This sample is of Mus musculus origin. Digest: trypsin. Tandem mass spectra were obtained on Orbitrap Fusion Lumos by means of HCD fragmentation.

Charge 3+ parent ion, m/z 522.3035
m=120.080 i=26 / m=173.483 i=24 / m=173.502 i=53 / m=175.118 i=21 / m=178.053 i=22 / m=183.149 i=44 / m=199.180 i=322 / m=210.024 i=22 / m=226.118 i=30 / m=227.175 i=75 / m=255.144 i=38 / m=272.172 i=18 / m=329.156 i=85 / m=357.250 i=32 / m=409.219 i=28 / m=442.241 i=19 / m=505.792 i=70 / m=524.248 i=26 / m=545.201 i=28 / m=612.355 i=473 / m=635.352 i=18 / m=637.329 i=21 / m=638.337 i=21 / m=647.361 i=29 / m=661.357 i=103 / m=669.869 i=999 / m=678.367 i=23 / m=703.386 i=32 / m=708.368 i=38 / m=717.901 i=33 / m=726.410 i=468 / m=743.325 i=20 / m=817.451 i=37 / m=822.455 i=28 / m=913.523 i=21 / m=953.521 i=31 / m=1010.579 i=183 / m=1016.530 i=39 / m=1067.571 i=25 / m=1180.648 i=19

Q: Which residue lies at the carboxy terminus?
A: R (arginine).

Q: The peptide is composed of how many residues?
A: 14 residues in total.

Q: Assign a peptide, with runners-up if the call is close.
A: ILN[Deamidated]GRPPLGFLNPR (99%)

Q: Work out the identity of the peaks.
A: 175.118 [y1] | 272.172 [y2] | 703.386 [y6] | 913.523 [y8] | 1010.579 [y9] | 505.792 [y9++] | 612.355 [y11++] | 669.869 [y12++] | 726.410 [y13++] | 227.175 [b2] | 647.361 [b12++] | 255.144 [y2-NH3] | 661.357 [y12-NH3++] | 717.901 [y13-NH3++] | 635.352 [b6-NH3] | 199.180 [a2] | 329.156 [internal N[Deamidated]GR] | 442.241 [internal LN[Deamidated]GR] | 120.080 [immonium F]

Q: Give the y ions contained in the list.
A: y1, y2, y6, y8, y9, y11, y12 and y13.

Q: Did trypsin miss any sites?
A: No missed sites.

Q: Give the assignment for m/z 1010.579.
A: m/z 1010.579 is labelled y9, which refers to the last 9 residues (PPLGFLNPR), charge 1+.